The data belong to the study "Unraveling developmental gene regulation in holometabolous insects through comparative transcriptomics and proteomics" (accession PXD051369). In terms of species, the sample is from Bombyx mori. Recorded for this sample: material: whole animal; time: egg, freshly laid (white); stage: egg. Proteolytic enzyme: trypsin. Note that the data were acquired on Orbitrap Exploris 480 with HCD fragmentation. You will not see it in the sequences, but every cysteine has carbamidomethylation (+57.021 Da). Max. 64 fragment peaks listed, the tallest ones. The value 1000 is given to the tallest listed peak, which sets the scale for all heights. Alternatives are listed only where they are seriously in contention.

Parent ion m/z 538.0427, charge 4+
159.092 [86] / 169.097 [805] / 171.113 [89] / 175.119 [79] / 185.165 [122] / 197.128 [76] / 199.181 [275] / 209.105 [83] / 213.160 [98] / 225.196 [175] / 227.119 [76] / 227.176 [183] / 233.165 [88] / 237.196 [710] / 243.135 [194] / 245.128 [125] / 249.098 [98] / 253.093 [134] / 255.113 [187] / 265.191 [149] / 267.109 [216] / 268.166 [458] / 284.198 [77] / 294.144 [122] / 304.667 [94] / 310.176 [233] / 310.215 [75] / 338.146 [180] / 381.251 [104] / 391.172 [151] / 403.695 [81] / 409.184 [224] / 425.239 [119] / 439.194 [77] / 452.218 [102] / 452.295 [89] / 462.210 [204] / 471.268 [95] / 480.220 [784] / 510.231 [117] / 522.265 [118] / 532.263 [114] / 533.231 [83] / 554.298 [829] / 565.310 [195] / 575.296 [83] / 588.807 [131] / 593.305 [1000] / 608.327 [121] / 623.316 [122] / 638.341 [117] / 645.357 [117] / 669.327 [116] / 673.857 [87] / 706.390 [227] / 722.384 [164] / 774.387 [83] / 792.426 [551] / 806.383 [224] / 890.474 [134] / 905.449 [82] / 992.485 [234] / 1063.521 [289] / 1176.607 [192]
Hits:
1) EHAAALLPAVLASVHDPFYK (0.99)
Monoisotopic mass: 2148.1368 Da | Taxon: Bombyx mori | Residues whose order the peaks leave open: E1-H2, P17-F18, Y19-K20
Peak assignments:
169.097,int. PA
171.113,int. AV
185.165,int. VL-CO
199.181,int. LL-CO
209.105,int. HA
213.160,int. VL
227.176,int. LL
245.128,int. PF
249.098,b2-H2O
253.093,int. HD
267.109,b2
268.166,int. PAV
284.198,int. AVL
310.176,y2
338.146,b3
381.251,int. LPAV
391.172,b4-H2O
403.695,y6^2+
409.184,b4
439.194,int. SVHD
462.210,b5-H2O
480.220,b5
532.263,y9^2+
554.298,y4
565.310,a6
575.296,b6-H2O
588.807,y10^2+
593.305,b6
638.341,y11^2+
669.327,y5
673.857,y12^2+
706.390,b7
722.384,y13^2+
806.383,y6
905.449,y7
992.485,y8
1063.521,y9
1176.607,y10